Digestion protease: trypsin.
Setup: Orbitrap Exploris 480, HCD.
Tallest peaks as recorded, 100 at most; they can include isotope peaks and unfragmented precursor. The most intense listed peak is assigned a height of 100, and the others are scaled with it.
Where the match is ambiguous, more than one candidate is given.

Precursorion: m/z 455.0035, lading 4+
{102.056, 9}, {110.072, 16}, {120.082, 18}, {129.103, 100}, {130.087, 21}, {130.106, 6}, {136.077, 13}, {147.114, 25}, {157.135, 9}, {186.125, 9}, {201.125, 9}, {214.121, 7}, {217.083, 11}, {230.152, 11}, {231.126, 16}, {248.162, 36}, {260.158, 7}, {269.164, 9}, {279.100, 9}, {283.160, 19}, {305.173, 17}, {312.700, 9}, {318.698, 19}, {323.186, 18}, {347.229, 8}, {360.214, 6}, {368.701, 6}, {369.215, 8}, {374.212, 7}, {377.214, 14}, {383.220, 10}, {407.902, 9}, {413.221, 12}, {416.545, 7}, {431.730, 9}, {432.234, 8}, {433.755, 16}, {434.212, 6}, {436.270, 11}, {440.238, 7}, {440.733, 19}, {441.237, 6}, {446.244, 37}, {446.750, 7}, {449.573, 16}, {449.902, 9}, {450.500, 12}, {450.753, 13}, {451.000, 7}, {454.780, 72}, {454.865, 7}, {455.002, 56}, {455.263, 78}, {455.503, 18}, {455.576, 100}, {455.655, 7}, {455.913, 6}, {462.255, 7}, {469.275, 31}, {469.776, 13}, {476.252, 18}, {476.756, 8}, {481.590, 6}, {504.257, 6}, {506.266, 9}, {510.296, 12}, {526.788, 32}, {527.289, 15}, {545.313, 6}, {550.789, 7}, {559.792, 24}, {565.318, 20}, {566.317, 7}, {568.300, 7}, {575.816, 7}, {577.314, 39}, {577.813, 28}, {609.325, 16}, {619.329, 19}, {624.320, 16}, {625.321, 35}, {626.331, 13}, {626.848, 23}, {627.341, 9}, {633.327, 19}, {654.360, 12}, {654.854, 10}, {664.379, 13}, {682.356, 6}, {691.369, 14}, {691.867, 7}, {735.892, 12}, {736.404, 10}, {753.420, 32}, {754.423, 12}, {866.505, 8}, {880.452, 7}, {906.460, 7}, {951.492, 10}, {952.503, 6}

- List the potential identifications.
  GKHIEVTDALKDYVTK - 0.99

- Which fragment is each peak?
  129.103 y1-H2O, 455.002 precursor++++, 577.314 y10++, 248.162 y2, 625.321 y5, 753.420 y6, 526.788 y9++, 469.275 y8++, 577.813 y10++ M+1, 147.114 y1, 626.848 y11++, 130.087 y1-NH3, 565.318 b5, 440.733 b8++, 283.160 b5++, 323.186 b3, 476.252 b9++, 305.173 b3-H2O, 433.755 y7++, 110.072 immonium H, 527.289 y9++ M+1, 377.214 y6++, 691.369 y12++, 450.753 precursor-NH3++++, 136.077 immonium Y, 469.776 y8++ M+1, 664.379 b6, 754.423 y6 M+1, 735.892 b13++, 510.296 y4, 450.500 precursor-H2O++++, 654.360 b12++, 217.083 internal TD, 436.270 b4, 230.152 y2-H2O, 951.492 b9, 383.220 b7++, 506.266 internal KDYV, 186.125 b2, 201.125 internal VT, 431.730 b8-H2O++, 279.100 internal DY, 102.056 immonium E, 432.234 b8-H2O++ M+1, 476.756 b9++ M+1, 866.505 y7, 347.229 y3, 691.867 y12++ M+1, 451.000 precursor-NH3++++ M+1, 880.452 b8, 568.300 y10-H2O++, 566.317 b5 M+1, 374.212 b7-H2O++, 441.237 b8++ M+1, 952.503 b9 M+1, 368.701 y6-NH3++, 682.356 y12-H2O++, 130.106 y1-H2O M+1

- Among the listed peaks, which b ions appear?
  b2, b3, b4, b5, b6, b7, b8, b9, b12 and b13.